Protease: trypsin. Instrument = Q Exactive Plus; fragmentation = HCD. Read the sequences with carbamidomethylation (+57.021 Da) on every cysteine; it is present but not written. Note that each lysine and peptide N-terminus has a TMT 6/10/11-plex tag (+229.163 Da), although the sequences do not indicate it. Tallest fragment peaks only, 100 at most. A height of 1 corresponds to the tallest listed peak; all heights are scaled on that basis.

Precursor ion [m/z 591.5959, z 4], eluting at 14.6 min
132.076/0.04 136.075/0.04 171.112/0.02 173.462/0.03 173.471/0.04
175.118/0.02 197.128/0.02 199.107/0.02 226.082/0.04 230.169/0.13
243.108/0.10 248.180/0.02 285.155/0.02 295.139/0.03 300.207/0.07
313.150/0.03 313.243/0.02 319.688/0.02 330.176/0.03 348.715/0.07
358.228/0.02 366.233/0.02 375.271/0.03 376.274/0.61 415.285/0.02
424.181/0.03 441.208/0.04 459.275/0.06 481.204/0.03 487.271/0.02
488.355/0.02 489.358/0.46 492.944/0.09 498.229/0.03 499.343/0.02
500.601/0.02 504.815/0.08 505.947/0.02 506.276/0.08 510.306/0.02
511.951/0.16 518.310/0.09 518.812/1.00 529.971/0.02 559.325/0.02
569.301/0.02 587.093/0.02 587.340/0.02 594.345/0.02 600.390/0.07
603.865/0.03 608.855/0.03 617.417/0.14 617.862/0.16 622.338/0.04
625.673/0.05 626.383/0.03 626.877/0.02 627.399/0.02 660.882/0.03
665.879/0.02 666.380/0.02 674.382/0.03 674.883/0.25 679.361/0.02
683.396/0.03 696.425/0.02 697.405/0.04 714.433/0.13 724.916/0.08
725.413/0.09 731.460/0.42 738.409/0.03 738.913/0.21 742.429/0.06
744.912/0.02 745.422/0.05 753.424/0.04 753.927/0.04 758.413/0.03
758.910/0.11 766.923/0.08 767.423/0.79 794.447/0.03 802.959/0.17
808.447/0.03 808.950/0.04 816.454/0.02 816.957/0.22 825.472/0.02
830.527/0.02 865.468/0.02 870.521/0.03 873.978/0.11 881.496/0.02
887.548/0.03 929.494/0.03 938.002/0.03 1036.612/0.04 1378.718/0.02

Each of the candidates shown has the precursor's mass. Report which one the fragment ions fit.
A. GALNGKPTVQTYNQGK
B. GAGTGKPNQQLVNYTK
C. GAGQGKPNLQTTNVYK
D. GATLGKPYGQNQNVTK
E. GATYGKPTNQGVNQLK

Answer: E
Matched b and y ion counts: 2 for A, 2 for B, 2 for C, 3 for D and 20 for E.

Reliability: 99%
Interpreted peaks: imm Y 136.075; internal PT-CO 171.112; internal PT 199.107; intact tag 230.169; internal NQ 243.108; internal QGV 285.155; internal PTN-H2O 295.139; internal PTN 313.150; b2 358.228; y4^2 366.233; y1 376.274; internal GK 415.285; internal PTNQ 441.208; b3 459.275; y2 489.358; internal PTNQG 498.229; b6^2 518.812; prec-H2O^4 587.093; prec-NH3^4 587.340; a4 594.345; y3-NH3 600.390; b8-H2O^2 608.855; y3 617.417; b8^2 617.862; b4 622.338; b9-H2O^2 665.879; b9-H2O^2 isotope 666.380; b9^2 674.883; b5 679.361; y4-NH3 714.433; y4 731.460; b10^2 738.913; b11-H2O^2 758.413; b11-NH3^2 758.910; b11^2 767.423; b12-NH3^2 808.447; b12-NH3^2 isotope 808.950; b12^2 816.957; y5 830.527; b13-NH3^2 865.468; y6-NH3 870.521; b13^2 873.978; y6 887.548; b14-NH3^2 929.494; b14^2 938.002; b6 1036.612